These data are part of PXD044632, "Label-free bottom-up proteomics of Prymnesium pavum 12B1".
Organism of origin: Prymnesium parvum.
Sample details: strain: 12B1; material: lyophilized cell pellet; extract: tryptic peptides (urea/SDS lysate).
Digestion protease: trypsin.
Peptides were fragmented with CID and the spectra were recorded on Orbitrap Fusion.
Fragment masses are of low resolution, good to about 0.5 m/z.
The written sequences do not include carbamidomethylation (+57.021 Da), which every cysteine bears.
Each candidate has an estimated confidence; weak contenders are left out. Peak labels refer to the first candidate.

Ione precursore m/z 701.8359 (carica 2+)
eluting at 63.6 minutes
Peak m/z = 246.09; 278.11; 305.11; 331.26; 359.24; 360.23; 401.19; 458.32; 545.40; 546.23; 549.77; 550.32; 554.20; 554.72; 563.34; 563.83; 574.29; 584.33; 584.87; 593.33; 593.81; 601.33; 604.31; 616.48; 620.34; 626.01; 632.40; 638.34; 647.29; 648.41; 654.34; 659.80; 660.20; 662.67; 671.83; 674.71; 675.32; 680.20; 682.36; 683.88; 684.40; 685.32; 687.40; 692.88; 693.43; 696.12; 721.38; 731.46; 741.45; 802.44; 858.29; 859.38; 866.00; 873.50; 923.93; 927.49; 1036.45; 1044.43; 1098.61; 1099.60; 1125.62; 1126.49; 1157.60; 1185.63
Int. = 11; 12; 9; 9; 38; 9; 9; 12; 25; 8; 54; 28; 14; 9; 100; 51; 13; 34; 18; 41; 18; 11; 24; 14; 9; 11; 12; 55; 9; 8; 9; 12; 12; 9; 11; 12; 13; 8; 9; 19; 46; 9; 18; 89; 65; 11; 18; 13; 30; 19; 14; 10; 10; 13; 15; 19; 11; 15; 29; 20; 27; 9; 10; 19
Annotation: y2 = 246.09, y3 = 359.24, y4 = 458.32, y5 = 545.40, y6 = 616.48, y7 = 687.40, y8 = 802.44, y9 = 873.50, y11 = 1098.61, y11^2 = 549.77, y12 = 1185.63, y12^2 = 593.33, b3 = 305.11, b6 = 601.33, b9 = 858.29, b11 = 1044.43, b12 = 1157.60, y12-H2O^2 or b6-NH3 = 584.33, parent-H2O^2 = 692.88, y3+i = 360.23, y5+i = 546.23, b9+i = 859.38, y11+i = 1099.60
Best candidate: GCSPQADAASVLAR (high, 99%)
Theoretical neutral mass: 1401.6671 Da | Error: -7.0 ppm | Backbone bonds with an ion: 10 of 13 | Source protein: AP-2 complex subunit alpha (AB1Y20_018415, A0AB34JRK4) | Location: 938-951 | Species: Prymnesium parvum